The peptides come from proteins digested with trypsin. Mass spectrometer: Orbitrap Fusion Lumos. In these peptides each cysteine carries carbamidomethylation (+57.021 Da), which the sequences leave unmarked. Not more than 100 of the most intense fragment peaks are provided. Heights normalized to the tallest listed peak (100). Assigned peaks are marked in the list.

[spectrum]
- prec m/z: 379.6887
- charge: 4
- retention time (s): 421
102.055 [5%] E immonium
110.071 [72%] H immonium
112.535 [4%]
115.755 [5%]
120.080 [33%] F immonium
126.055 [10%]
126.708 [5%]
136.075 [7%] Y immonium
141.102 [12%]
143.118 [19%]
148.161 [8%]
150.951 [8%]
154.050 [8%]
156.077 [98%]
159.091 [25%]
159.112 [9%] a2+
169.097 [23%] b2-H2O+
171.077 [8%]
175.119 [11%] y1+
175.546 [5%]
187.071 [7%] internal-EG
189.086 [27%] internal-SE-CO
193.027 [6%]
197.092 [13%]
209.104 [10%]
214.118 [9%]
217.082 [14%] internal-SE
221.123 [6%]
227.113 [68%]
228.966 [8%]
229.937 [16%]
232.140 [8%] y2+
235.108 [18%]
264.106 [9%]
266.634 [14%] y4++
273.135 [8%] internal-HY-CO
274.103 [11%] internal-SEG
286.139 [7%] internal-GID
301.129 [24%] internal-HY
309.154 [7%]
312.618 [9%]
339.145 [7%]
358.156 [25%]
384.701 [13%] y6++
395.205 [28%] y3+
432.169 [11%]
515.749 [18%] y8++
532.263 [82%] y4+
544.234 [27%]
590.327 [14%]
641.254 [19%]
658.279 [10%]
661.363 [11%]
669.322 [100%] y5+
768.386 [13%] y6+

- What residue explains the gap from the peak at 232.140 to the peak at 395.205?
  Observed difference: 163.065. Matching residue: tyrosine (Y). Residue mass: 163.063.

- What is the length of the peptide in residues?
  Residues: 13.

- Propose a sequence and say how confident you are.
  - VSEGIDFVHHYGR (firm, 99%)

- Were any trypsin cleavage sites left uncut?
  There are none.

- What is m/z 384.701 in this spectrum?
  Ion: y6++. m/z: 384.701. Corresponds to the last 6 residues (VHHYGR), charge 2+.

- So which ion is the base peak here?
  At m/z 669.322: y5+, corresponding to the last 5 residues (HHYGR), charge 1+.